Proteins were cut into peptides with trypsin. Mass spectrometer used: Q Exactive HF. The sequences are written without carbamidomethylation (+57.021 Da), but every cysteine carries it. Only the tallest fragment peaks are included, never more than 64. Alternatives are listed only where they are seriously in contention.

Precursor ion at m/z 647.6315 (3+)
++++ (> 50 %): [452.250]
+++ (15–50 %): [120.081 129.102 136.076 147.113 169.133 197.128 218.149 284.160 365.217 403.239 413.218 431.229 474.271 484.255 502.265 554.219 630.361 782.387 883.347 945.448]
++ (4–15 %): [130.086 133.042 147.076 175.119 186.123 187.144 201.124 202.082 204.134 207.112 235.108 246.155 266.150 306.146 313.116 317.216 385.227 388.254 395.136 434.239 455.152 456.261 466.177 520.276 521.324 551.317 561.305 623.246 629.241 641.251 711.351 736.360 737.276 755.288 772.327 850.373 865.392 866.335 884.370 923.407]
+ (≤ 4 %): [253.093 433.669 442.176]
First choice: DHSDVSNQLYACYAIGK
Conf.: 99%
Modifications: only the fixed ones | Calculated mass: 1939.8734 Da | Precursor mass error: -0.4 ppm | Matched intensity: 34% | Cleavages seen: 14 of 16 | Neutral mass: 1939.873 Da | Residues the ladder does not order: D1-H2, S3-D4
Interpreted peaks:
- 136.076: Imm-Y
- 129.102: y1-H2O
- 945.448: y8
- 883.347: b8
- 782.387: y7
- 554.219: b5
- 147.113: y1
- 395.136: int YAC
- 551.317: y5
- 186.123: y2-H2O
- 204.134: y2
- 455.152: b4
- 623.246: b6-H2O
- 466.177: int ACYA
- 317.216: y3
- 641.251: b6
- 711.351: y6
- 388.254: y4
- 866.335: b8-NH3
- 133.042: Imm-C(cam)
- 755.288: b7
- 130.086: y1-NH3
- 737.276: b7-H2O
- 253.093: b2
- 433.669: b8-NH3++
- 442.176: b8++